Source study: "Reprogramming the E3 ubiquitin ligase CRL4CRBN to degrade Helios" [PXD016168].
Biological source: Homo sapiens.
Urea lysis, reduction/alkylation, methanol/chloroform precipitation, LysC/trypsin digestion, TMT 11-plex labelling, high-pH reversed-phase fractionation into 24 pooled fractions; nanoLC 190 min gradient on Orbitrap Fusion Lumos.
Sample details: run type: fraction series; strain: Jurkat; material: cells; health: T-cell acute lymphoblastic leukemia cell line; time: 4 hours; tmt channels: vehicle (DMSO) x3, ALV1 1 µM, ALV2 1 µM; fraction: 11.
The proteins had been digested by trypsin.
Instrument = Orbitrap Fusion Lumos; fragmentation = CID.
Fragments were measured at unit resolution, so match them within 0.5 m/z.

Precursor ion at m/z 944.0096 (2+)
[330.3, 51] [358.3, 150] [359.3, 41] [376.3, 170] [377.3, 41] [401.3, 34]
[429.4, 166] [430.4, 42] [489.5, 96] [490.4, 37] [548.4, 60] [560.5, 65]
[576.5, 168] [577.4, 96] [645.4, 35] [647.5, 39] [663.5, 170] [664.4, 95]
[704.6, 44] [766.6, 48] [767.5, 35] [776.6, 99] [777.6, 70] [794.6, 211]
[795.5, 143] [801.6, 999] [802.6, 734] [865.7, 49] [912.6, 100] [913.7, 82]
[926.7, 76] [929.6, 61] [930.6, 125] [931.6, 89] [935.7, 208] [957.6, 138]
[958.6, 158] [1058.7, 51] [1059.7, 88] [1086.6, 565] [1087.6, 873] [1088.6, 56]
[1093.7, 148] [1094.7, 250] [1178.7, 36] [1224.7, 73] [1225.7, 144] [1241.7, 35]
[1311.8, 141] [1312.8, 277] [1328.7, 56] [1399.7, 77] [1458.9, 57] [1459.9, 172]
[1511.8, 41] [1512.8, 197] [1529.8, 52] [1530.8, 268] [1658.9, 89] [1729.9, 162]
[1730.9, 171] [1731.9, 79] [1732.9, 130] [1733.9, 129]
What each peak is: 376.3 -> y1; 489.5 -> y2; 560.5 -> y3; 647.5 -> y4; 704.6 -> y5; 801.6 -> y6; 930.6 -> y7; 1093.7 -> y8; 1224.7 -> y9; 1311.8 -> y10; 1458.9 -> y11; 1529.8 -> y12; 358.3 -> b1; 429.4 -> b2; 576.5 -> b3; 663.5 -> b4; 794.6 -> b5; 957.6 -> b6; 1086.6 -> b7; 1511.8 -> b12; 912.6 -> y7-H2O; 1512.8 -> y12-NH3; 645.4 -> b4-H2O; 776.6 -> b5-H2O; 330.3 -> a1; 548.4 -> a3; 766.6 -> a5; 929.6 -> a6; 1058.7 -> a7; 377.3 -> y1 isotope; 430.4 -> b2 isotope; 490.4 -> y2 isotope; 664.4 -> b4 isotope; 931.6 -> y7 isotope
Ranking:
1. (+229.16)-QAFSMYEPGSALK(+229.16) (secure, 99%)
Precursor error: +1.7 ppm
Share of listed intensity explained: 49%
Bonds covered: 12 of 12
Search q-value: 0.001
From protein: ARF GTPase-activating protein GIT1 (GIT1, Q9Y2X7)
Observed mass: 1886.005 Da
Order not fixed by the main ion series: none